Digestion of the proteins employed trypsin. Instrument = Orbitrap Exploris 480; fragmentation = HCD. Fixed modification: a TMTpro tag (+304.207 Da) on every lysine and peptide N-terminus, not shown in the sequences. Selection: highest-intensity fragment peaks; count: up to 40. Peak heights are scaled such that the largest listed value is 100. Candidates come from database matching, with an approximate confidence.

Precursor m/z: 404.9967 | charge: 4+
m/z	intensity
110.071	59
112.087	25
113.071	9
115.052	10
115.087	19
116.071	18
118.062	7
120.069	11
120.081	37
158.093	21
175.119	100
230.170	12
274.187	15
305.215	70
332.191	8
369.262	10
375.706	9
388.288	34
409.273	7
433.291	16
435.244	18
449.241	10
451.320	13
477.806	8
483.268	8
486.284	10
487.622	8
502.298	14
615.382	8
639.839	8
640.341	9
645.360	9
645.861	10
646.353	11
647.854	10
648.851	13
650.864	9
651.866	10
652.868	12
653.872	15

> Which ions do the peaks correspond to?
112.087: immonium R-NH3
120.081: immonium F
158.093: y1-NH3
175.119: y1
305.215: whole tag
332.191: b3^2
375.706: b4^2
449.241: b5^2
477.806: y5^2
645.360: b3-H2O
646.353: b3-NH3

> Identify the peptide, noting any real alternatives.
SRDSFLKR
Estimated confidence: near certain

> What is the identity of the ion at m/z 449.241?
Ion: b5^2. m/z: 449.241. Corresponds to the first 5 residues (SRDSF), charge 2+.

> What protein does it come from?
Large ribosomal subunit protein eL21 (RPL21, P46778), residues 101 to 108.

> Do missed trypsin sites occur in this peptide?
Missed after R2 and K7; count 2.

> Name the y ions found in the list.
y1 and y5.